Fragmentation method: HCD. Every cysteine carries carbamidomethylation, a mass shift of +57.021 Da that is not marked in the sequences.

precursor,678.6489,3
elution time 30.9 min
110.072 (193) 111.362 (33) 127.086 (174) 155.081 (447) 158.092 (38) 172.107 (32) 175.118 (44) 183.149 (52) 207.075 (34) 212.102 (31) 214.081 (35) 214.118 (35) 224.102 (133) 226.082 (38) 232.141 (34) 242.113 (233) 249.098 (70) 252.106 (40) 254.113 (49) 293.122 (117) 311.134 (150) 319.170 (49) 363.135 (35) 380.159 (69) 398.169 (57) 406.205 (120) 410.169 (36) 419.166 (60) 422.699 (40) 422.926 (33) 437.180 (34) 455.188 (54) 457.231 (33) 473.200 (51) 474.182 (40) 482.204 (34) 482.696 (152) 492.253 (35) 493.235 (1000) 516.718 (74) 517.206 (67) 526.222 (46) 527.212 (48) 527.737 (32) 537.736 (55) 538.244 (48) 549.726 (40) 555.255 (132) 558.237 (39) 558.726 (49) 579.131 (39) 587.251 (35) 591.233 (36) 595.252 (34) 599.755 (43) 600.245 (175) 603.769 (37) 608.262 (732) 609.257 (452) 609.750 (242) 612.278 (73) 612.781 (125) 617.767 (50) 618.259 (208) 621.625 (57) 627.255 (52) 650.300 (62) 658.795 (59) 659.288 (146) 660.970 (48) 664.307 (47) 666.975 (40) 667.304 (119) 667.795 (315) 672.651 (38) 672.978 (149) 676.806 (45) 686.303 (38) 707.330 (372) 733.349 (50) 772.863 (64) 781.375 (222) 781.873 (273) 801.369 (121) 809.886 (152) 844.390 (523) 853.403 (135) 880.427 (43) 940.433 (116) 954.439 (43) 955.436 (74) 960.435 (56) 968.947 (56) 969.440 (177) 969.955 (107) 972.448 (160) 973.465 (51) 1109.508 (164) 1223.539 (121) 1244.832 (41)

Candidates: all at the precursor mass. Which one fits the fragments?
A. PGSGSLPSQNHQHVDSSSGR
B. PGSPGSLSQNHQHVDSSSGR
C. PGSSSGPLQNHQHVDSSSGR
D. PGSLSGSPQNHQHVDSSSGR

PGSSSGPLQNHQHVDSSSGR, option C. The b and y ions that match come to 19 for A, 19 for B, 23 for C and 19 for D.

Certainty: 0.99
Explained peaks: y1 at 175.118, y2 at 232.141, y3 at 319.170, y4 at 406.205, y5 at 493.235, y6 at 608.262, y7 at 707.330, y8 at 844.390, y8++ at 422.699, y9 at 972.448, y10 at 1109.508, y10++ at 555.255, y11 at 1223.539, y11++ at 612.278, y14++ at 781.375, y15++ at 809.886, y16++ at 853.403, y18++ at 940.433, y19++ at 968.947, b2 at 155.081, b3 at 242.113, b6 at 473.200, b13++ at 664.307, y1-NH3 at 158.092, y6-NH3 at 591.233, y9-H2O at 954.439, y11-NH3++ at 603.769, y12-H2O++ at 667.304, y12-NH3++ at 667.795, y14-NH3++ at 772.863, y15-NH3++ at 801.369, y19-NH3++ at 960.435, b3-H2O at 224.102, b4-H2O at 311.134, b5-H2O at 398.169, b6-H2O at 455.188, a2 at 127.086, a3 at 214.118, precursor-H2O+++ at 672.651, precursor-NH3+++ at 672.978, internal NH at 252.106, H immonium at 110.072, y14++ isotope at 781.873